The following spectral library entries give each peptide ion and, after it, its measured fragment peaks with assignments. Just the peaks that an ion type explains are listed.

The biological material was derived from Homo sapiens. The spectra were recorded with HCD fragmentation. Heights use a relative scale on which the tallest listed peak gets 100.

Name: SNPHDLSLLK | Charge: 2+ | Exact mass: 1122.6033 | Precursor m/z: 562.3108
M/Z, Rel. Int., Annotation
110.072, 7, immonium H
129.103, 19, y1-H2O
130.087, 17, y1-NH3
147.113, 27, y1
174.088, 4, a2
185.056, 8, b2-NH3
202.083, 27, b2
207.125, 5, int(PH-CO)
235.120, 21, int(PH)
242.186, 2, y2-H2O
253.093, 4, int(HD)
260.198, 14, y2
282.109, 4, b3-NH3
350.146, 10, int(PHD)
373.283, 1, y3
408.198, 3, a4
413.246, 35, y7(2+)
429.235, 2, int(DLSL)
436.196, 3, b4
452.766, 6, y8-H2O(2+)
453.210, 2, int(HDLS)
460.315, 6, y4
461.772, 100, y8(2+)
463.234, 5, int(PHDL)
510.282, 4, y9-NH3(2+)
550.261, 6, int(PHDLS)
551.223, 3, b5
553.797, 9, precursor-NH3(2+)
573.397, 9, y5
663.349, 9, int(PHDLSL)
688.424, 26, y6
733.326, 9, b7-H2O
734.319, 4, b7-NH3
751.336, 8, b7
825.482, 20, y7
846.414, 10, b8-H2O
864.424, 6, b8
922.539, 32, y8
977.512, 4, b9
Match probability: 99%